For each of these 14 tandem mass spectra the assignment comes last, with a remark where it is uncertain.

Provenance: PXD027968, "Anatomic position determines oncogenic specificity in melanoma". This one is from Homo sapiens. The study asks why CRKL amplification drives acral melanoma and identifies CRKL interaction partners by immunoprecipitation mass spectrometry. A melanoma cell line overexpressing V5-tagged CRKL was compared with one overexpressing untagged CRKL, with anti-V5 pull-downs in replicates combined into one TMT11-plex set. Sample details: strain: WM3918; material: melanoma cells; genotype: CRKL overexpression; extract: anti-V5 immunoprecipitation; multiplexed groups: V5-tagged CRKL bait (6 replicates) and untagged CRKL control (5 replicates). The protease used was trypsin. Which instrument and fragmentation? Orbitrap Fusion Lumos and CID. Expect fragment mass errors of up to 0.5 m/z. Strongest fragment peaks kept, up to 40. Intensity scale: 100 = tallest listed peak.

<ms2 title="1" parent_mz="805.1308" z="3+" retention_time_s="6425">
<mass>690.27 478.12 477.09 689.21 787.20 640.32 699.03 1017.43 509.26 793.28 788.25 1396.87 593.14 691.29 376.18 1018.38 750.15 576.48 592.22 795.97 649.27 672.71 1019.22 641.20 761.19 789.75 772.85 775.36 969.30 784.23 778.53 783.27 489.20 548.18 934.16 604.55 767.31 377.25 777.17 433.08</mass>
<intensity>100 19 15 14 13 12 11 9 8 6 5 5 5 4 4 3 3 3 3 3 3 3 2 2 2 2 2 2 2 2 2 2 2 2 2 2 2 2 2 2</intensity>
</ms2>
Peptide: [TMT6plex]-VEVGSITPLTAVPGLGEMGK[TMT6plex] (60%)
Observed mass: 2412.371 Da
Ion assignments: 376.18: y1 +K[TMT6plex] | 1017.43: y8 | 509.26: y8++ | 649.27: b11++ | 1396.87: b12 +V | 699.03: b12++ | 640.32: b11-H2O++ | 690.27: b12-H2O++ | 1018.38: y8 iso1

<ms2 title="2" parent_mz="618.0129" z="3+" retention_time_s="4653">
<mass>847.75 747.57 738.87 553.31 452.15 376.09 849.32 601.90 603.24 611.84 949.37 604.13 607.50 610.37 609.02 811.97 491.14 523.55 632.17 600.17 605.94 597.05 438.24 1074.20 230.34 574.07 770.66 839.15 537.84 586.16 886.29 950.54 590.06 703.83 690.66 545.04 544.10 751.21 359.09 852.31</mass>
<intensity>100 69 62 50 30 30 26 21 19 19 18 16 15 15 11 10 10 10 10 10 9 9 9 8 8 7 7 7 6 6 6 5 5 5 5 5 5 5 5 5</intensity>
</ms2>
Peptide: [TMT6plex]-ESSVDRPTFLDK[TMT6plex] (99%)
Error: +1.3 ppm
Matched intensity: 53%
Cleavages seen: 9 of 11
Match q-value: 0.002
Species: Homo sapiens
Observed mass: 1851.017 Da
Ion assignments: 376.09: y1 +K[TMT6plex] | 491.14: y2 +D | 751.21: y4 +FL | 852.31: y5 +T | 949.37: y6 +P | 553.31: y7++ +R | 703.83: y10++ +SVD | 747.57: y11++ +S | 359.09: b1 +[TMT6plex]-E | 632.17: b4 +SSV | 452.15: b6++ +DR | 738.87: b11++ | 586.16: y3-H2O | 544.10: y7-H2O++ | 601.90: y8-H2O++ | 886.29: b6-NH3 | 611.84: precursor-H2O+++ | 950.54: y6 iso1

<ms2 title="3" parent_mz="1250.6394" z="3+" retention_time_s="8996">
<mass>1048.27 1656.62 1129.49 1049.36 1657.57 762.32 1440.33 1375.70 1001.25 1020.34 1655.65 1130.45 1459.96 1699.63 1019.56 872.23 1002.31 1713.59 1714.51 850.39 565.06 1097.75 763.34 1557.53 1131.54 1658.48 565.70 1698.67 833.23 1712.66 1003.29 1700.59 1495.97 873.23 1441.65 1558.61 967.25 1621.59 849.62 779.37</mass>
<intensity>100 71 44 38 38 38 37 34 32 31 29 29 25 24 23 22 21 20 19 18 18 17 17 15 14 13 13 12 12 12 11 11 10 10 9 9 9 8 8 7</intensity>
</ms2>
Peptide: [TMT6plex]-QQDATVEPETEVVGPELPDDLEPQAAPTSTK[TMT6plex] (90%)
Error: +0.7 ppm
Matched intensity: 52%
Cleavages seen: 9 of 30
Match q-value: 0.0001
Species: Homo sapiens
Observed mass: 3748.896 Da
Ion assignments: 762.32: y5 | 833.23: y6 +A | 1129.49: y9 +PQA | 565.70: y9++ | 1698.67: y14 | 849.62: y14++ | 1019.56: y17++ +PEL | 1048.27: y18++ +G | 1097.75: y19++ +V | 1375.70: y24++ | 872.23: b6 | 1001.25: b7 +E | 779.37: b12++ | 1655.65: b13 +V | 1712.66: b14 +G | 763.34: y5 iso1 | 873.23: b6 iso1 | 1002.31: b7 iso1 | 1130.45: y9 iso1

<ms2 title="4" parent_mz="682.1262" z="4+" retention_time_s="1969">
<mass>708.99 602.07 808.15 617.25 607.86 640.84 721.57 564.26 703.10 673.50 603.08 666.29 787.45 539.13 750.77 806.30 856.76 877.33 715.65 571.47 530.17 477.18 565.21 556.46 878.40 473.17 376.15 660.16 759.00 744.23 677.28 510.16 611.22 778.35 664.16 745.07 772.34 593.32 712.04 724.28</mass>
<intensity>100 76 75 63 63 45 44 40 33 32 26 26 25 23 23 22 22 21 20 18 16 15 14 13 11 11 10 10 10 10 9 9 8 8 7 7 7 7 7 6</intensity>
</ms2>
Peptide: [TMT6plex]-EQDQRPLHPVANPHAEISTK[TMT6plex] (99%)
Error: +1.6 ppm
Matched intensity: 56%
Cleavages seen: 10 of 19
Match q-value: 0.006
Species: Homo sapiens
Observed mass: 2724.476 Da
Ion assignments: 376.15: y1 +K[TMT6plex] | 477.18: y2 +T | 564.26: y3 +S | 677.28: y4 +I | 806.30: y5 +E | 877.33: y6 +A | 602.07: b3 +[TMT6plex]-EQD | 750.77: b11++ | 808.15: b12++ +N | 539.13: b12+++ | 856.76: b13++ +P | 571.47: b13+++ | 640.84: b15+++ +HA | 721.57: b17+++ +EI | 617.25: b8++ or b14+++ | 565.21: y3 iso1 | 603.08: b3 iso1 | 878.40: y6 iso1

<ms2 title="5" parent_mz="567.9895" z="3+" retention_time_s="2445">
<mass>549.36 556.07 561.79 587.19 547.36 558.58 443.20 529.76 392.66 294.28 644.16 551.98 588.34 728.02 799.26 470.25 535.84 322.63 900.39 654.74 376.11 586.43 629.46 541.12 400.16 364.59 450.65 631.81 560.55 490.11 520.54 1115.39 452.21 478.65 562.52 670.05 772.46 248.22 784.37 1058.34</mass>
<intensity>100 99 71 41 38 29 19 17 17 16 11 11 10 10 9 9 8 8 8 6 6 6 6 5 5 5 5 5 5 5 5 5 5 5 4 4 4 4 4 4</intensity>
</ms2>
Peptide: [TMT6plex]-VGNEVATGTGPNK[TMT6plex] (99%)
Error: +0.2 ppm
Matched intensity: 65%
Cleavages seen: 6 of 12
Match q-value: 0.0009
Species: Homo sapiens
Observed mass: 1700.947 Da
Ion assignments: 376.11: y1 +K[TMT6plex] | 490.11: y2 +N | 587.19: y3 +P | 294.28: y3++ | 644.16: y4 +G | 322.63: y4++ | 452.21: y7++ +TGT | 799.26: b6 | 400.16: b6++ | 900.39: b7 +T | 450.65: b7++ | 1058.34: b9 +GT | 529.76: b9++ | 1115.39: b10 +G | 558.58: b10++ | 784.37: y6-H2O | 392.66: y6-H2O++ | 443.20: y7-H2O++ | 478.65: y8-H2O++ | 470.25: b8-H2O++ | 549.36: b10-H2O++ | 654.74: b12-H2O++ | 561.79: precursor-H2O+++ | 588.34: y3 iso1

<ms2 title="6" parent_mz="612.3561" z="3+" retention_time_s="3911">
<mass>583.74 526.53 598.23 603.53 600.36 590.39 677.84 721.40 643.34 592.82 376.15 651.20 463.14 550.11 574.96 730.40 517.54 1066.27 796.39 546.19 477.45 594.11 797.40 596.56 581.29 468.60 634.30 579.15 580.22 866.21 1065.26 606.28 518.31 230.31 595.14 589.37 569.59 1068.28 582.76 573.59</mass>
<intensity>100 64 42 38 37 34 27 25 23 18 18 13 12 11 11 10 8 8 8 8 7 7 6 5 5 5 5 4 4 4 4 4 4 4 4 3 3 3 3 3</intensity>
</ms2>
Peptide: [TMT6plex]-VASPDAVTTITSSK[TMT6plex] (90%)
Error: +0.6 ppm
Matched intensity: 43%
Cleavages seen: 4 of 13
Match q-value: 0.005
Species: Homo sapiens
Observed mass: 1834.046 Da
Ion assignments: 376.15: y1 +K[TMT6plex] | 463.14: y2 +S | 550.11: y3 +S | 651.20: y4 +T | 592.82: b10++ | 643.34: b11++ +T | 730.40: b13++ +SS | 583.74: b10-H2O++ | 677.84: b12-H2O++ | 721.40: b13-H2O++ | 606.28: precursor-H2O+++

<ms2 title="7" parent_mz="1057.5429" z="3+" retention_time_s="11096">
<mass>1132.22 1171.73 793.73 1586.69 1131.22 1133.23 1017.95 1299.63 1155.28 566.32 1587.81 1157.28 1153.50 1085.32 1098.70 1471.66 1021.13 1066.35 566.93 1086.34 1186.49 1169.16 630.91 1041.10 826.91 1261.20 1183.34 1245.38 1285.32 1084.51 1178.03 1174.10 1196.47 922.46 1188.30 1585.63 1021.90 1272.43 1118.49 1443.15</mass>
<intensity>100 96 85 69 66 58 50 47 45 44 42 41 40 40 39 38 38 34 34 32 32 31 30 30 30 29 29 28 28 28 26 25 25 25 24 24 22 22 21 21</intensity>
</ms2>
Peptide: [TMT6plex]-VWGNVVTVEWADPVEEPDPEVM[Oxidation]AK[TMT6plex] (60%)
Observed mass: 3169.607 Da
Ion assignments: 566.32: y8++ | 630.91: y9++ +E | 793.73: y12++ or b12++ | 1084.51: b8 or y17-H2O++ | 1585.63: y12 or b12

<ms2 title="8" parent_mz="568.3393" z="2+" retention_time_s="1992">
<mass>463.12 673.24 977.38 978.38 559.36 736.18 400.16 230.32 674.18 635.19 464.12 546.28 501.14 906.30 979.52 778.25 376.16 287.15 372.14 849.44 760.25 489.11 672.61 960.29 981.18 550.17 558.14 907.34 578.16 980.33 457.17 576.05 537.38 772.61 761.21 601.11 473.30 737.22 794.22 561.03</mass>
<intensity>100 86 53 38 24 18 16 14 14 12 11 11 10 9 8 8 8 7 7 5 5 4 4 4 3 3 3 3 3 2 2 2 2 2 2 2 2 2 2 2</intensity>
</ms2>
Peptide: [TMT6plex]-GLTGDSK[TMT6plex] (99%)
Error: -0.9 ppm
Matched intensity: 65%
Cleavages seen: 6 of 6
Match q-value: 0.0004
Species: Homo sapiens
Observed mass: 1134.664 Da
Ion assignments: 376.16: y1 +K[TMT6plex] | 463.12: y2 +S | 578.16: y3 +D | 635.19: y4 +G | 736.18: y5 +T | 849.44: y6 +L | 287.15: b1 +[TMT6plex]-G | 400.16: b2 +L | 501.14: b3 +T | 558.14: b4 +G | 673.24: b5 +D | 760.25: b6 +S | 561.03: y3-NH3 | 372.14: a2 | 473.30: a3 | 559.36: precursor-H2O++ | 464.12: y2 iso1 | 674.18: b5 iso1 | 737.22: y5 iso1 | 761.21: b6 iso1

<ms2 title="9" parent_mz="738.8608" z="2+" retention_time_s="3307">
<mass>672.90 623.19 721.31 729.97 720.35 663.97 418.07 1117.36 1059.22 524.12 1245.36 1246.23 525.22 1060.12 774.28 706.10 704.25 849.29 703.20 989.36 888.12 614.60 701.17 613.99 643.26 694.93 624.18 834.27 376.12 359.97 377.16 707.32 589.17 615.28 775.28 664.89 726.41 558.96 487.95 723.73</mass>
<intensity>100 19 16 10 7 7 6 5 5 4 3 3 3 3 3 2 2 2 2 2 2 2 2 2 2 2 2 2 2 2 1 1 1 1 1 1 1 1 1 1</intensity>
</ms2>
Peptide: [TMT6plex]-GMPQMNTQQVN (90%)
Error: +0.5 ppm
Matched intensity: 17%
Cleavages seen: 5 of 10
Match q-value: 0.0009
Species: Homo sapiens
Observed mass: 1475.707 Da
Ion assignments: 703.20: y6 | 1059.22: y9 +PQM | 418.07: b2 +[TMT6plex]-GM | 774.28: b5 +PQM | 989.36: b7 +NT | 1117.36: b8 +Q | 1245.36: b9 +Q | 729.97: precursor-H2O++ | 775.28: b5 iso1 | 1060.12: y9 iso1

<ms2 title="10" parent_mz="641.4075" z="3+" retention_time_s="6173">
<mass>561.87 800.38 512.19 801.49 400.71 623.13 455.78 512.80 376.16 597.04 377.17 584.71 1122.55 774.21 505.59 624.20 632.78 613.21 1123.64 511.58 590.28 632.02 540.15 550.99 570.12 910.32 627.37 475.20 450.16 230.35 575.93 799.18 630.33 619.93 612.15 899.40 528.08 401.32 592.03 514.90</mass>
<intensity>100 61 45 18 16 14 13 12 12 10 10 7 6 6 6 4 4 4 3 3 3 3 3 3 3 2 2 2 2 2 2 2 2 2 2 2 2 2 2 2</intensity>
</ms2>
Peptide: [TMT6plex]-VTVNPGLLVPLDVK[TMT6plex] (99%)
Error: -0.6 ppm
Matched intensity: 73%
Cleavages seen: 6 of 13
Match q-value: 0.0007
Species: Homo sapiens
Observed mass: 1921.201 Da
Ion assignments: 376.16: y1 +K[TMT6plex] | 475.20: y2 +V | 590.28: y3 +D | 800.38: y5 +PL | 400.71: y5++ | 899.40: y6 +V | 450.16: y6++ | 910.32: b7 | 455.78: b7++ | 512.19: b8++ +L | 1122.55: b9 +V | 561.87: b9++ | 774.21: b13++ | 801.49: y5 iso1 | 1123.64: b9 iso1

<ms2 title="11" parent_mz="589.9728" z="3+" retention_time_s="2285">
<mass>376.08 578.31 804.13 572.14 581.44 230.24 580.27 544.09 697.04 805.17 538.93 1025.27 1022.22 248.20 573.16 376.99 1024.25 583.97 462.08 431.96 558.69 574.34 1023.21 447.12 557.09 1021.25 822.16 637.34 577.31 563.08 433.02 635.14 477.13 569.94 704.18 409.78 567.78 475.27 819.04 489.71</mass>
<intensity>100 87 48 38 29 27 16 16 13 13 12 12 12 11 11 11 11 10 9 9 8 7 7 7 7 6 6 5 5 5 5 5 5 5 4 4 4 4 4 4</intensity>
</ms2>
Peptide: [TMT6plex]-SGNSGWGNSTNTK[TMT6plex] (90%)
Error: +0.7 ppm
Matched intensity: 30%
Cleavages seen: 5 of 12
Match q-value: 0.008
Species: Homo sapiens
Observed mass: 1766.897 Da
Ion assignments: 376.08: y1 +K[TMT6plex] | 477.13: y2 +T | 447.12: y6++ | 409.78: b6++ | 538.93: b9++ +GNS | 697.04: b12++ +TNT | 580.27: b10-H2O++ | 637.34: b11-H2O++ | 583.97: precursor-H2O+++ | 376.99: y1 iso1

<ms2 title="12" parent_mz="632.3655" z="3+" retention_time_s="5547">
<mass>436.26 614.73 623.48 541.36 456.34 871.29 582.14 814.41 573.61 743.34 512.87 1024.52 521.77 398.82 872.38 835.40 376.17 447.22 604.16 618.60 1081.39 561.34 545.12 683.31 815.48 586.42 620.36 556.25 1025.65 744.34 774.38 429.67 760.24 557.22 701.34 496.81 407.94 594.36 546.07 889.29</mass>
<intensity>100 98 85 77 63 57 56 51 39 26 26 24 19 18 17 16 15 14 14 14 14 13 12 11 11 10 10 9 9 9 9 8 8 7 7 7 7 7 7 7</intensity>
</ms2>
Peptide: [TMT6plex]-LGTLSLPLPPAQTSDR (90%)
Error: +1.1 ppm
Matched intensity: 49%
Cleavages seen: 6 of 15
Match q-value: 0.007
Species: Homo sapiens
Observed mass: 1894.075 Da
Ion assignments: 774.38: y7 | 871.29: y8 +P | 436.26: y8++ | 1081.39: y10 +PL | 541.36: y10++ | 701.34: b5 | 814.41: b6 +L | 456.34: b7++ +P | 1024.52: b8 +L | 512.87: b8++ | 561.34: b9++ +P | 760.24: b13++ | 683.31: b5-H2O | 815.48: b6 iso1 | 872.38: y8 iso1 | 1025.65: b8 iso1

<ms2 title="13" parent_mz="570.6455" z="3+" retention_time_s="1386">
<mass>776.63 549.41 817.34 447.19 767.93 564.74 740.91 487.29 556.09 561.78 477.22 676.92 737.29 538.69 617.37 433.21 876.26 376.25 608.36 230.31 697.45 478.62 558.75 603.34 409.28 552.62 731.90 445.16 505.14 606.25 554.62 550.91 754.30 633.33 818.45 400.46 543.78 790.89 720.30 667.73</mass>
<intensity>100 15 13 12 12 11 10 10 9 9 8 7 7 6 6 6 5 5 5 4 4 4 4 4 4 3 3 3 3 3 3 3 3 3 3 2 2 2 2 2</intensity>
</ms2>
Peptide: [TMT6plex]-SQYERPNETK[TMT6plex] (99%)
Error: -0.2 ppm
Matched intensity: 26%
Cleavages seen: 7 of 9
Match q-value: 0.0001
Species: Homo sapiens
Observed mass: 1708.915 Da
Ion assignments: 376.25: y1 +K[TMT6plex] | 477.22: y2 +T | 606.25: y3 +E | 817.34: y5 +PN | 409.28: y5++ | 633.33: y8++ +YER | 697.45: y9++ +Q | 445.16: b2 +[TMT6plex]-SQ | 737.29: b4 +YE | 447.19: b5++ +R | 617.37: b8++ +PNE | 667.73: b9++ +T | 564.74: precursor-H2O+++ | 818.45: y5 iso1

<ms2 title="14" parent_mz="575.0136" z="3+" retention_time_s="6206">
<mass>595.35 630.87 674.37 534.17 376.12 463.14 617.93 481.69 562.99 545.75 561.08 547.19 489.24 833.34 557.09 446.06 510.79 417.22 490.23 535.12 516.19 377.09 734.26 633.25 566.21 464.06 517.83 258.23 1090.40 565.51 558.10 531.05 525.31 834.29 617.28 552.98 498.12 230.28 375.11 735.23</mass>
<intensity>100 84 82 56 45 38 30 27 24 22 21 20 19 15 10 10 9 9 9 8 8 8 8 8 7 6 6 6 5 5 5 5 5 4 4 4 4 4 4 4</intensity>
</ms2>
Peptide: [TMT6plex]-MLLFVEQVASK[TMT6plex] (99%)
Error: +2.0 ppm
Matched intensity: 72%
Cleavages seen: 7 of 10
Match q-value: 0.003
Species: Homo sapiens
Observed mass: 1722.019 Da
Ion assignments: 376.12: y1 +K[TMT6plex] | 463.14: y2 +S | 534.17: y3 +A | 633.25: y4 +V | 734.26: b4 | 833.34: b5 +V | 417.22: b5++ | 481.69: b6++ +E | 1090.40: b7 +Q | 545.75: b7++ | 595.35: b8++ +V | 630.87: b9++ +A | 674.37: b10++ +S | 516.19: y3-H2O | 377.09: y1 iso1 | 464.06: y2 iso1 | 535.12: y3 iso1 | 735.23: b4 iso1 | 834.29: b5 iso1